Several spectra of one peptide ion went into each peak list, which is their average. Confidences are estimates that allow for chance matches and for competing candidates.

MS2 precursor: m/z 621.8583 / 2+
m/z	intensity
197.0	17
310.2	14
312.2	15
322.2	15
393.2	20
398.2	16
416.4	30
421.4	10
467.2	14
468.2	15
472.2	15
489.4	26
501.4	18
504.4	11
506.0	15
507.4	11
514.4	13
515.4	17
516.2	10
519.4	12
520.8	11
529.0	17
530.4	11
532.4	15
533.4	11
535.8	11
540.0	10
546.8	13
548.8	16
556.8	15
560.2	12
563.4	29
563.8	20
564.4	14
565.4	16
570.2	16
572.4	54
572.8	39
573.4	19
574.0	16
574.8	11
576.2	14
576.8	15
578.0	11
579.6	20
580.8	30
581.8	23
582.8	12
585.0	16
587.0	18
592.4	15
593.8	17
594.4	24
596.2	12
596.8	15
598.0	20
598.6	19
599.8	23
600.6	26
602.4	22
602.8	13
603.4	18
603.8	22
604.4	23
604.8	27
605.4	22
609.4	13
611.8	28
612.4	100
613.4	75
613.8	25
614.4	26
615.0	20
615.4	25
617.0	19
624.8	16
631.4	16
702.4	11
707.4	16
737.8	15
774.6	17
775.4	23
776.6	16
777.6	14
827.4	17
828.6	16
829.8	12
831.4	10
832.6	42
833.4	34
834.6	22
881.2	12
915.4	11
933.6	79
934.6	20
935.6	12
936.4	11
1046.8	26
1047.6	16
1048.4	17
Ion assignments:
612.4: y_6
933.6: y_9
572.4: y_11++
832.6: y_8
416.4: y_4
1046.8: y_10
775.4: y_7
934.6: y_9 13C
515.4: y_5
631.4: b_6
468.2: b_5
310.2: b_3
Sequence: VPITGYPVPTAK
Probability: 99%
Theoretical neutral mass: 1241.7020 Da
Intensity explained: 22%
Bond coverage: 8 of 11
Order not shown by the fragments: P9-K12

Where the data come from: This one is from Danio rerio. Fragmentation mode: CID. The fragment scans are low resolution (about ±0.5 m/z).